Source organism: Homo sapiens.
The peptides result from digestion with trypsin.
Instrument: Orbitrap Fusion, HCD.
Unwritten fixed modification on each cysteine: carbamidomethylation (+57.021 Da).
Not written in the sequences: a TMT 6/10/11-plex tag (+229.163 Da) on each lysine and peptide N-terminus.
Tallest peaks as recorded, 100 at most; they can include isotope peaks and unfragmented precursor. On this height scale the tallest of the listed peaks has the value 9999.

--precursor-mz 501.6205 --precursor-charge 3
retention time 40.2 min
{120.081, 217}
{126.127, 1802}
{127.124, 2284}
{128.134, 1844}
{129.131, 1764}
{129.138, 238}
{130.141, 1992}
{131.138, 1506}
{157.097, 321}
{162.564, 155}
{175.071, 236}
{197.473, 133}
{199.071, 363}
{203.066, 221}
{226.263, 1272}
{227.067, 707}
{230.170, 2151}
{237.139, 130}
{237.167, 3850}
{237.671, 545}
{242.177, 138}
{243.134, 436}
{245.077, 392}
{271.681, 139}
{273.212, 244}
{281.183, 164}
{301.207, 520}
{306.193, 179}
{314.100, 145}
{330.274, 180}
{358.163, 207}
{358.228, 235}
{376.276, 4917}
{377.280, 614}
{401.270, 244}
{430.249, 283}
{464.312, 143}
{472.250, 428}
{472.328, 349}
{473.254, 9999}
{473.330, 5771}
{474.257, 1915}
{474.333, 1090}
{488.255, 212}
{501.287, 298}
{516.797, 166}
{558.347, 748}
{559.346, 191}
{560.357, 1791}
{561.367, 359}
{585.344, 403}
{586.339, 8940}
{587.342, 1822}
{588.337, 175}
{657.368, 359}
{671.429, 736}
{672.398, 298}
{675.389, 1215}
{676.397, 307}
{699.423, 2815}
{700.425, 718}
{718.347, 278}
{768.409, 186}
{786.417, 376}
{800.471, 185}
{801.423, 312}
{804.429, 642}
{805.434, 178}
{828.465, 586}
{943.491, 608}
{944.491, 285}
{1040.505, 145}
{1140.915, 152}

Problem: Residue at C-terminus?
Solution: Residue: lysine (K).

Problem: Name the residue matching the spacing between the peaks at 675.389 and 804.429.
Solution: The spacing comes out at 129.040. That corresponds to glutamate (E), residue mass 129.043.

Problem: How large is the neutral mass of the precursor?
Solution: 1501.840 Da, calculated as (m/z − 1.00728) × 3.

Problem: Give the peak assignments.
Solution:
ion	m/z
b3	473.254
b4	586.339
y2	473.330
y1	376.276
y2++	237.167
b5	699.423
tag reporter	127.124
whole tag	230.170
tag reporter	130.141
b3 M+1	474.257
tag reporter	128.134
b4 M+1	587.342
tag reporter	126.127
y3	560.357
tag reporter	129.131
tag reporter	131.138
y4	675.389
y2 M+1	474.333
a4	558.347
a5	671.429
b5 M+1	700.425
int(ED-H2O)	227.067
y5	804.429
y1 M+1	377.280
b7	943.491
b6	828.465
y2++ M+1	237.671
b1	301.207
int(LE)	243.134
int(ED)	245.077
y5-H2O	786.417
y4 M+1	676.397
b7 M+1	944.491
a1	273.212
tag reporter	129.138
int(DS-CO)	175.071
b2	358.228
int(DS)	203.066
int(LED)	358.163
a4 M+1	559.346
a6	800.471
y5 M+1	805.434
y3-H2O++	271.681

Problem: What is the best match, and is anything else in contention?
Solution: AGDLLEDSPK (very high)

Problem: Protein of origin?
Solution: Hepatoma-derived growth factor (HDGF, P51858), residues 158 to 167.

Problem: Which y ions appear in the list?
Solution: y1, y2, y3, y4 and y5.